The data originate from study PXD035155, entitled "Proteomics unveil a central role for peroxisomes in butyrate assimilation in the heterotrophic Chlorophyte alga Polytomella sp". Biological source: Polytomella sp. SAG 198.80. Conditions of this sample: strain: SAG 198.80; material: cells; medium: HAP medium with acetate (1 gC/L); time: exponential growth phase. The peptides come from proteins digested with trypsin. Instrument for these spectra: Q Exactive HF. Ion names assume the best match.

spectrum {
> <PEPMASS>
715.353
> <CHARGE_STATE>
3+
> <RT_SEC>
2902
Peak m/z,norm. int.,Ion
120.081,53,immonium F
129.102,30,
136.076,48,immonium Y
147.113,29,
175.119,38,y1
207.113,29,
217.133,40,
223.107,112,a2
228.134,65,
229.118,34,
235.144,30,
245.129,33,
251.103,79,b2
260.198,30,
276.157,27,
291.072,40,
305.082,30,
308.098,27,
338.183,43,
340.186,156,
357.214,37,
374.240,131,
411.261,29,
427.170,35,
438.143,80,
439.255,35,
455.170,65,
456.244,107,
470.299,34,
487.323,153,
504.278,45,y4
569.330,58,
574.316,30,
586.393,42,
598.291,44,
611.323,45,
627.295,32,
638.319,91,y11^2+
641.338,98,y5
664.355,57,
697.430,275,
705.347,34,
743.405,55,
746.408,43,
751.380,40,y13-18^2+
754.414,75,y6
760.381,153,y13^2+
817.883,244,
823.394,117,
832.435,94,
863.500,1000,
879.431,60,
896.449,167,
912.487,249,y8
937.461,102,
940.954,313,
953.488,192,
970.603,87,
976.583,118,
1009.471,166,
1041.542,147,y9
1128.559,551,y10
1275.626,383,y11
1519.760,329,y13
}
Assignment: SYVFGAPFFSESAIHESLR (0.99)
Modified residues: none
Calculated monoisotopic mass: 2143.0375 Da
Matched intensity: 35%
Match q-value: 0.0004
Order not fixed by the main ion series: S1-Y2, V3-A6, P7-F8, S12-A13, E16-L18